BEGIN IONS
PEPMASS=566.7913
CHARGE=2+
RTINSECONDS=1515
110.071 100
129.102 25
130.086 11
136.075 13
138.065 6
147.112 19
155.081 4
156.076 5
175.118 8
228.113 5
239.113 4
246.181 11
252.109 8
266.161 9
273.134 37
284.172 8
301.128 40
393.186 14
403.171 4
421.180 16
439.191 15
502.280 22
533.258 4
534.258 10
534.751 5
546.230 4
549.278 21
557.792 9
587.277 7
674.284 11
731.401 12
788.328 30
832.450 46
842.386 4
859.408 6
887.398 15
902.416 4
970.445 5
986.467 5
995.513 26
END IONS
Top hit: HYTSGQNVVK
Reliability: 99%
Other candidates: none
Modifications: none
Elemental formula: C49H77N15O16
Calculated mass: 1131.5673 Da
Matched intensity: 67%
Cleavages seen: 8 of 9
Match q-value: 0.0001
Protein match: ABC transporter, ATP-binding protein (VC_1568, Q9KRR8)
Organism: Vibrio cholerae
Measured neutral mass: 1131.568 Da
Order taken from the database: S4-G5
Peak labels: 110.07: immonium H, 129.10: y1-H2O, 130.09: y1-NH3, 136.08: immonium Y, 147.11: y1, 246.18: y2, 273.13: a2, 301.13: b2, 546.23: b5, 674.28: b6, 731.40: y7, 788.33: b7, 832.45: y8, 859.41: a8, 887.40: b8, 986.47: b9, 995.51: y9

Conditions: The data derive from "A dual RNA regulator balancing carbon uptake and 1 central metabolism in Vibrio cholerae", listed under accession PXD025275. The biological material was derived from Vibrio cholerae O1 biovar El Tor str. N16961. Sample details: material: cell lysate immunoprecipitate; genotype: wild type with SPA-tagged vcdP over-expression plasmid; treatment: anti-FLAG pull-down; medium: LB; time: mid-log phase. Proteins were digested with trypsin. Instrument used: Q Exactive Plus. Fragmentation used: HCD.